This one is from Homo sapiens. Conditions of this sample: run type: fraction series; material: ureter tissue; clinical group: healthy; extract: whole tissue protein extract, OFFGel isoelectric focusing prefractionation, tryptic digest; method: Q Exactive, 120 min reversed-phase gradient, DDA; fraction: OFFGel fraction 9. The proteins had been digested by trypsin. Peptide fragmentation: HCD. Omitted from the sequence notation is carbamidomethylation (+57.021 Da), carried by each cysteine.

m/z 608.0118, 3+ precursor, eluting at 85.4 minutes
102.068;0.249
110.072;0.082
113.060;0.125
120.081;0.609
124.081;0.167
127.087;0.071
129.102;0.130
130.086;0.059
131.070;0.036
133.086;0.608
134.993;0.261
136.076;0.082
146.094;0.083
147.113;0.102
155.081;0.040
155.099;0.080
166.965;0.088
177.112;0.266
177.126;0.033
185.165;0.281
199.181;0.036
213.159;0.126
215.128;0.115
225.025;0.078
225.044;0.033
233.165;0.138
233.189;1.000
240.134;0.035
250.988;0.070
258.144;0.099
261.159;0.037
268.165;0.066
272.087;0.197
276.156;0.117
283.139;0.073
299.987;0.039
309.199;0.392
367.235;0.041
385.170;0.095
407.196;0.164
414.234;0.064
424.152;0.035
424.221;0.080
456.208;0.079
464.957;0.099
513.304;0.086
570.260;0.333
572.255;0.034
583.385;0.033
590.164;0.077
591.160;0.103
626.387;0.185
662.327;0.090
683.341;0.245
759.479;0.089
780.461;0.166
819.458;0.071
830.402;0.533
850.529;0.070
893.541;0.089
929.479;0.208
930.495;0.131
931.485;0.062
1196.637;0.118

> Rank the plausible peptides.
[Carbamyl]-VLEKLPGLVFLYMEK (very high, 98%)

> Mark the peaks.
120.081 is imm. F, 129.102 is y1-18, 130.086 is y1-17, 136.076 is imm. Y, 147.113 is y1, 258.144 is y2-18, 268.165 is int(LPG), 276.156 is y2, 367.235 is int(PGLV), 407.196 is y3, 424.152 is int(YME), 424.221 is int(FLY), 513.304 is b4, 570.260 is y4, 626.387 is b5, 683.341 is y5, 780.461 is b7, 893.541 is b8, 929.479 is y7, 1196.637 is y10

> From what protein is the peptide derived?
Prolargin (PRELP, P51888), residues 145 to 159.

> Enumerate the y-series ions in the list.
y1, y2, y3, y4, y5, y7 and y10.